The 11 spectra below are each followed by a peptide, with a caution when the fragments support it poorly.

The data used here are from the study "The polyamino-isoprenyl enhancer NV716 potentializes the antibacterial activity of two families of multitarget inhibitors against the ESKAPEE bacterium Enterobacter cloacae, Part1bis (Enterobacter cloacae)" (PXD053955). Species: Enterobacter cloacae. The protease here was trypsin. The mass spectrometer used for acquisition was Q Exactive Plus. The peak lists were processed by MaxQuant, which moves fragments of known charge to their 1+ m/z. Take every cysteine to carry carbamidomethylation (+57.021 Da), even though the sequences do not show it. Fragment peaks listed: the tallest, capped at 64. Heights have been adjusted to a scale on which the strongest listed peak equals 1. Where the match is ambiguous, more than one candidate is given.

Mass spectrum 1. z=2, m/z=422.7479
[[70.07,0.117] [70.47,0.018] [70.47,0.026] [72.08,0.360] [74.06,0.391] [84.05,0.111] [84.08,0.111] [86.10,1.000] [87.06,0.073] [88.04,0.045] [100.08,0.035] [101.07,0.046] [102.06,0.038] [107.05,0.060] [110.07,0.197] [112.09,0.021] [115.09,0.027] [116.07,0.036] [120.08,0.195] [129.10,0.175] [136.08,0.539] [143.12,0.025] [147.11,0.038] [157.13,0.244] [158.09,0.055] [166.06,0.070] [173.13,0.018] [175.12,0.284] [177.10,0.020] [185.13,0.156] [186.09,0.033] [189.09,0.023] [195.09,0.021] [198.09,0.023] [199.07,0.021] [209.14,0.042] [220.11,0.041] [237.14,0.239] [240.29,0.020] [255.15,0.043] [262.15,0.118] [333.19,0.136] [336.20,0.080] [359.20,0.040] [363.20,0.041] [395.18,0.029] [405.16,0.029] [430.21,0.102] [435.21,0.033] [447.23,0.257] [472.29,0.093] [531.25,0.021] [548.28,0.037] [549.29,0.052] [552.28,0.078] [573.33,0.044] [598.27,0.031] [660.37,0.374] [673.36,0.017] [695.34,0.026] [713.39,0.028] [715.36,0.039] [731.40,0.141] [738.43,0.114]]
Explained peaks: imm(P) at 70.07, imm(T) at 74.06, imm(L/I) at 86.10, imm(R-NH3) at 112.09, a2 at 157.13, y1-NH3 at 158.09, y1 at 175.12, b2 at 185.13, y2-NH3 at 255.15, y3 at 359.20, y4 at 472.29, b6 at 573.33, y6 at 660.37, y7-H2O at 713.39, y7 at 731.40
Best candidate: IASTLSPR
Posterior probability: 90%
Alternatives: -
Formula: C36H65N11O12 | Error: -0.2 ppm | Neutral mass: 843.481 Da

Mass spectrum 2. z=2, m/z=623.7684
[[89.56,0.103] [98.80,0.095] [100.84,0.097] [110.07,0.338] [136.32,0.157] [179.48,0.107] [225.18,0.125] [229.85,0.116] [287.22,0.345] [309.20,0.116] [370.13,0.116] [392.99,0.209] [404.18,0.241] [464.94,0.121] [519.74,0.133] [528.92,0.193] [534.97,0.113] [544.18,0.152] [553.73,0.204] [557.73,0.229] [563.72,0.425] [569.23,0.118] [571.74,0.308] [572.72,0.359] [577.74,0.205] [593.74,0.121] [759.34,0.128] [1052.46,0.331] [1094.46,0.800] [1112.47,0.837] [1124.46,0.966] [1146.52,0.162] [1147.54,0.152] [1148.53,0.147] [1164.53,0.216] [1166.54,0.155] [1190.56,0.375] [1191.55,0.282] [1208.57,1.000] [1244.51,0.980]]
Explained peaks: none made
Best candidate: no confident match
Neutral mass: 1245.522 Da

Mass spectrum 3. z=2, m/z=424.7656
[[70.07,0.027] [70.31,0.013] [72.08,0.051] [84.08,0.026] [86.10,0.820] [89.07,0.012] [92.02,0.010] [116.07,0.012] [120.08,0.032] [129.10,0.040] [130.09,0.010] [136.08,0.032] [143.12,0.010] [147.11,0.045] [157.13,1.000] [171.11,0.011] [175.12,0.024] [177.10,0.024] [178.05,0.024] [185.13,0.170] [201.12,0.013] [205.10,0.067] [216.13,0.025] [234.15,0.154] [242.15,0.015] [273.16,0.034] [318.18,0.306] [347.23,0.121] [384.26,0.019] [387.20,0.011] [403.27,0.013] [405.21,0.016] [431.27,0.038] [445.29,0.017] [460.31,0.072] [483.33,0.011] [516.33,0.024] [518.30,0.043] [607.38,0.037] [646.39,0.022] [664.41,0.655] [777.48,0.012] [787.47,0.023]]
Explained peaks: imm(K-NH3) at 84.08, imm(L/I) at 86.10, imm(F) at 120.08, y1-H2O at 129.10, y1-NH3 at 130.09, int. IG-CO at 143.12, y1 at 147.11, a2 at 157.13, int. IG at 171.11, int. GF-CO at 177.10, b2 at 185.13, int. LS at 201.12, int. GF at 205.10, y2-H2O at 216.13, y2 at 234.15, b3 at 242.15, int. IGF at 318.18, y3 at 347.23, int. IGFL at 431.27, y4 at 460.31, y5 at 607.38, y6-H2O at 646.39, y6 at 664.41, y7 at 777.48
Best candidate: AIGFLLSK
Posterior probability: 99%
Alternatives: -
Formula: C41H69N9O10 | Error: -0.1 ppm | Neutral mass: 847.517 Da

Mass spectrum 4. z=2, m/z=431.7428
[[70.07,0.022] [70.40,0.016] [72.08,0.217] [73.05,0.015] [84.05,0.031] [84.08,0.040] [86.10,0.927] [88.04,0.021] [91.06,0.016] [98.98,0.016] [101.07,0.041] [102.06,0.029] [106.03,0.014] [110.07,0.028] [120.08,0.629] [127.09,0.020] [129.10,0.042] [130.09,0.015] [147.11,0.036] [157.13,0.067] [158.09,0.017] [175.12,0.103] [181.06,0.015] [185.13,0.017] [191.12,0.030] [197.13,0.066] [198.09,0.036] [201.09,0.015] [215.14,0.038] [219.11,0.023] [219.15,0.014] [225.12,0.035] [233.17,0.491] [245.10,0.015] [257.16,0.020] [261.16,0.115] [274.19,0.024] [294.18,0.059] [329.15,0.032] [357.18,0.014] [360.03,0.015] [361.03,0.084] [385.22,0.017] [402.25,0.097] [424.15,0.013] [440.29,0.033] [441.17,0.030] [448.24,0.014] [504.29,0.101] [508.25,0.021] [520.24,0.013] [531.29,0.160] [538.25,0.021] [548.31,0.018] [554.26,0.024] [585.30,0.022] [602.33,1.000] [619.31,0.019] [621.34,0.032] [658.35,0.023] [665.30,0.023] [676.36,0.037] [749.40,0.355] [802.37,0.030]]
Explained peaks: imm(V) at 72.08, imm(E-H2O) at 84.05, imm(L/I) at 86.10, imm(Q) at 101.07, imm(E) at 102.06, imm(F) at 120.08, y1-NH3 at 158.09, y1 at 175.12, int. FA-CO at 191.12, int. AE at 201.09, int. FA at 219.11, a2 at 233.17, y2-NH3 at 257.16, b2 at 261.16, y2 at 274.19, int. AEQ at 329.15, int. EQV at 357.18, y3-NH3 at 385.22, y3 at 402.25, y4 at 531.29, y5-NH3 at 585.30, y5 at 602.33, y6 at 749.40
Best candidate: LFAEQVR
Posterior probability: 95%
Alternatives: -
Formula: C39H63N11O11 | Error: +0.2 ppm | Neutral mass: 861.471 Da

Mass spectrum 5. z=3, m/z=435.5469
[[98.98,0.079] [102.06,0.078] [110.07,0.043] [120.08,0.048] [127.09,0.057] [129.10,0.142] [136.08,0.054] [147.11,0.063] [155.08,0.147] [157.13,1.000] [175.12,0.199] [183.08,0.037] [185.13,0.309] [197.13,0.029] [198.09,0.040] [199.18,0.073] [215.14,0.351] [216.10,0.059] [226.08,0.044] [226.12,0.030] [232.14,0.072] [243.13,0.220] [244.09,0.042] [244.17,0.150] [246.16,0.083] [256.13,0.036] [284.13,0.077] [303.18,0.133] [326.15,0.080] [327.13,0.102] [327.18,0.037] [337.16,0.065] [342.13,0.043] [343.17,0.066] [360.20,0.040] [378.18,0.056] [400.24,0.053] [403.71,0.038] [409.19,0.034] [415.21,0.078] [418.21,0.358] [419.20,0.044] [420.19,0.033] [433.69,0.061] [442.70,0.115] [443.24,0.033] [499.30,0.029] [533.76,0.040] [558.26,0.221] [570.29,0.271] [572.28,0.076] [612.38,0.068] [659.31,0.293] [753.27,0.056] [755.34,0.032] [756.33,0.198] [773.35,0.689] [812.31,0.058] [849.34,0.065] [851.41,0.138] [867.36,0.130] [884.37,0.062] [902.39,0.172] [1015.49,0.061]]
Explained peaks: none made
Best candidate: unidentified
Neutral mass: 1303.619 Da

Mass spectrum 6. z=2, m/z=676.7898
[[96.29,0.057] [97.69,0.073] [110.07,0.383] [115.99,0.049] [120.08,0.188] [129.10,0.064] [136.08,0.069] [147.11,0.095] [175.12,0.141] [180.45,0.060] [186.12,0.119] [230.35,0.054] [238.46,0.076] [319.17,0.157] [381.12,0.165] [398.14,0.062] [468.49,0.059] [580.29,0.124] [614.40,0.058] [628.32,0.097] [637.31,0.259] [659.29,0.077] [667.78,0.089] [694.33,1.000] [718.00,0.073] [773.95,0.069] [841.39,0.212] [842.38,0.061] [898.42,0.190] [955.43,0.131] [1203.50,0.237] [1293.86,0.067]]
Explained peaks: none made
Best candidate: unassigned
Neutral mass: 1351.565 Da

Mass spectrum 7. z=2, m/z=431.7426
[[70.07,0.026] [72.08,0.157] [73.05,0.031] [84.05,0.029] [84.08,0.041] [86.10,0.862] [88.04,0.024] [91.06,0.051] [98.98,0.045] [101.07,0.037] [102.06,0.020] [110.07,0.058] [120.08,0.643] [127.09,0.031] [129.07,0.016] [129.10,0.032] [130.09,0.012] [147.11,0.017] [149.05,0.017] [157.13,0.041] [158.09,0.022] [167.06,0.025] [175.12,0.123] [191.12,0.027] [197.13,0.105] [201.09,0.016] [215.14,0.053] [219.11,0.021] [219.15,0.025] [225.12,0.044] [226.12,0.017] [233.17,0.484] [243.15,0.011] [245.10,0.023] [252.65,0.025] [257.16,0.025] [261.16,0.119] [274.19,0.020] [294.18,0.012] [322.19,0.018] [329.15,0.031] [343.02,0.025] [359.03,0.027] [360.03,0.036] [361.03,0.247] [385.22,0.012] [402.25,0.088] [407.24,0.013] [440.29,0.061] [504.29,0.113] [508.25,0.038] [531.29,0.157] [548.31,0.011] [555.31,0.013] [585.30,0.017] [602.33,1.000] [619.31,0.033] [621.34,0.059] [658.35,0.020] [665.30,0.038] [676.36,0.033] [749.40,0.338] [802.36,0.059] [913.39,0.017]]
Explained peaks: imm(V) at 72.08, imm(E-H2O) at 84.05, imm(L/I) at 86.10, imm(Q) at 101.07, imm(E) at 102.06, imm(F) at 120.08, y1-NH3 at 158.09, y1 at 175.12, int. FA-CO at 191.12, int. AE at 201.09, int. FA at 219.11, a2 at 233.17, b2-H2O at 243.15, y2-NH3 at 257.16, b2 at 261.16, y2 at 274.19, int. AEQ at 329.15, y3-NH3 at 385.22, y3 at 402.25, y4 at 531.29, y5-NH3 at 585.30, y5 at 602.33, y6 at 749.40
Best candidate: LFAEQVR
Posterior probability: 98%
Alternatives: -
Formula: C39H63N11O11 | Error: -0.2 ppm | Neutral mass: 861.471 Da

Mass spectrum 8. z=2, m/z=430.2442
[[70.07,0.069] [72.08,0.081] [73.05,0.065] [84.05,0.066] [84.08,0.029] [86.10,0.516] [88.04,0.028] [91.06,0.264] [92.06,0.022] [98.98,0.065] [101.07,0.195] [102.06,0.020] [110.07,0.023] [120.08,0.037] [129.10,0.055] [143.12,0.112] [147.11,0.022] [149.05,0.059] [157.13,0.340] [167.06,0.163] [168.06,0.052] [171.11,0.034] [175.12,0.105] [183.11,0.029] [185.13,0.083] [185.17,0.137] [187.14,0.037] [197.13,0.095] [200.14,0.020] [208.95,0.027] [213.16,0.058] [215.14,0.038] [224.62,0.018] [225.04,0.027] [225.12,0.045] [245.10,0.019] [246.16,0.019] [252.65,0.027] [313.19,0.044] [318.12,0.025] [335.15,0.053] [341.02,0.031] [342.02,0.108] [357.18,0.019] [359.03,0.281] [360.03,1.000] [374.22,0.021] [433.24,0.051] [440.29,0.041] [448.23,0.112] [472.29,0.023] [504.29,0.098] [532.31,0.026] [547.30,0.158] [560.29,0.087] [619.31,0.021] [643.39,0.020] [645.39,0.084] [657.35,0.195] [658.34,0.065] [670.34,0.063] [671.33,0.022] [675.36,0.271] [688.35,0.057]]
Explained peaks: imm(V) at 72.08, imm(Q-NH3) at 84.05, imm(L/I) at 86.10, imm(Q) at 101.07, a2 at 157.13, y1 at 175.12, b2 at 185.13, b3 at 313.19, y2-NH3 at 318.12, y2 at 335.15, y3 at 448.23, y4 at 547.30, y5-NH3 at 658.34, y5 at 675.36
Best candidate: AIQVLCR
Posterior probability: 80%
Alternatives: -
Neutral mass: 858.474 Da

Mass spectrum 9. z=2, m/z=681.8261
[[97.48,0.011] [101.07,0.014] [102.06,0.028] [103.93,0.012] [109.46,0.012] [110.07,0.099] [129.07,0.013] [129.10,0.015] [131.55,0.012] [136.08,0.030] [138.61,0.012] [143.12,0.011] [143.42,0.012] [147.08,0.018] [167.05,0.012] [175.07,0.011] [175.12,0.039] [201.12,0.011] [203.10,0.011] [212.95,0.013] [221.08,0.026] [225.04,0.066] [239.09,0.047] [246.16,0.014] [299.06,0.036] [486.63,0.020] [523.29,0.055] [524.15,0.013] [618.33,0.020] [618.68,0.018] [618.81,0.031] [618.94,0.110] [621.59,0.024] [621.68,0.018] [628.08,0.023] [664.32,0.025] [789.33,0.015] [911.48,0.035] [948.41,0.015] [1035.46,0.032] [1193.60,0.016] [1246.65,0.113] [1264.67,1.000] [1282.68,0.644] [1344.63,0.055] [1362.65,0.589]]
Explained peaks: none made
Best candidate: unknown
Neutral mass: 1361.638 Da

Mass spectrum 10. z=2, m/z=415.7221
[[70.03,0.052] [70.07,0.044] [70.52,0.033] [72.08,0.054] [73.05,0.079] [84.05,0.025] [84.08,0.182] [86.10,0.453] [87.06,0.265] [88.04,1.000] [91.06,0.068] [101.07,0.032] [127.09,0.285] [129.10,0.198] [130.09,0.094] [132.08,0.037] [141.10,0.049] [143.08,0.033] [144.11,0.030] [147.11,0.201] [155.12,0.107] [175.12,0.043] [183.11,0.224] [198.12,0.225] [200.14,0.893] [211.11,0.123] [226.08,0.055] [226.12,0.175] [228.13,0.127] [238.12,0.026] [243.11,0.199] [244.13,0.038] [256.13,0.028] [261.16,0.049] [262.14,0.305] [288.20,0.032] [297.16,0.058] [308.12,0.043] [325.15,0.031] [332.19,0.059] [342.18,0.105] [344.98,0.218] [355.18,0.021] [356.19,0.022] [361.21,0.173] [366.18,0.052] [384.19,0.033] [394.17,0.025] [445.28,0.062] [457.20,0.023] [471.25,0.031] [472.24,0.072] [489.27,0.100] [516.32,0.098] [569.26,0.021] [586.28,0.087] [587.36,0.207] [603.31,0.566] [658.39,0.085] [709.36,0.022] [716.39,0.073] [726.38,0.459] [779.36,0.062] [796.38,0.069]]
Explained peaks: imm(V) at 72.08, imm(Q-NH3) at 84.05, imm(K-NH3) at 84.08, imm(L/I) at 86.10, a1 at 87.06, imm(D) at 88.04, imm(Q) at 101.07, y1-H2O at 129.10, y1-NH3 at 130.09, y1 at 147.11, a2 at 200.14, b2-NH3 at 211.11, b2 at 228.13, int. NQ at 243.11, y2-H2O at 244.13, y2 at 262.14, b3-NH3 at 325.15, b3 at 342.18, int. LNQ at 356.19, y3 at 361.21, int. NQVD at 457.20, y4-H2O at 471.25, y4-NH3 at 472.24, y4 at 489.27, y5-NH3 at 586.28, y5 at 603.31, y6 at 716.39
Best candidate: NLNQVDK
Posterior probability: 95%
Alternatives: -
Formula: C34H59N11O13 | Error: +0.3 ppm | Protein: Multifunctional fusion protein (trpCF, A0A7H8UGB3) | Position in protein: 369-375 | Neutral mass: 829.430 Da

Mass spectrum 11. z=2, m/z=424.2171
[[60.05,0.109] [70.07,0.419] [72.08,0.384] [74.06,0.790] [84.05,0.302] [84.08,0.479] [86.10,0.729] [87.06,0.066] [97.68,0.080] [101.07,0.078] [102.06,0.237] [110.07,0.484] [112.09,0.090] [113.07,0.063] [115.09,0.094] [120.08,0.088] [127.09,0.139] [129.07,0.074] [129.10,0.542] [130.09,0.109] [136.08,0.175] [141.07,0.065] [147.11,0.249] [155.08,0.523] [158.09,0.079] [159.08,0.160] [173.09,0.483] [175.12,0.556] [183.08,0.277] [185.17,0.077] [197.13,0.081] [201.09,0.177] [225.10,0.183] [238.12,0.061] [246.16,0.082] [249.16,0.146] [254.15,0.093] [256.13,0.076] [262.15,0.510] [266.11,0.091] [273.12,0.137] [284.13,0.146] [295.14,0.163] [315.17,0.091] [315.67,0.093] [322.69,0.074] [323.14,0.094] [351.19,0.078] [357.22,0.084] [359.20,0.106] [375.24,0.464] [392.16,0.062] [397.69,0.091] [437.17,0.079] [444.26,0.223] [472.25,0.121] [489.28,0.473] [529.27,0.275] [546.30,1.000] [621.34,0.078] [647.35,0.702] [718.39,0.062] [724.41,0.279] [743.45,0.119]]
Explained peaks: imm(S) at 60.05, imm(T) at 74.06, imm(E-H2O) at 84.05, imm(L/I) at 86.10, imm(N) at 87.06, a1 at 102.06, imm(R-NH3) at 112.09, int. TG-H2O at 141.07, y1-NH3 at 158.09, int. TG at 159.08, a2 at 173.09, y1 at 175.12, b2-H2O at 183.08, b2 at 201.09, y2 at 262.15, int. TGN at 273.12, b3-H2O at 284.13, y6-H2O++ at 315.17, y6-NH3++ at 315.67, y7-NH3++ at 351.19, y3-H2O at 357.22, y3 at 375.24, y4-NH3 at 472.25, y4 at 489.28, y5-NH3 at 529.27, y5 at 546.30, y6 at 647.35, y7 at 718.39
Best candidate: EATGNLSR
Posterior probability: 99%
Alternatives: -
Formula: C33H58N12O14 | Error: +0.1 ppm | Neutral mass: 846.420 Da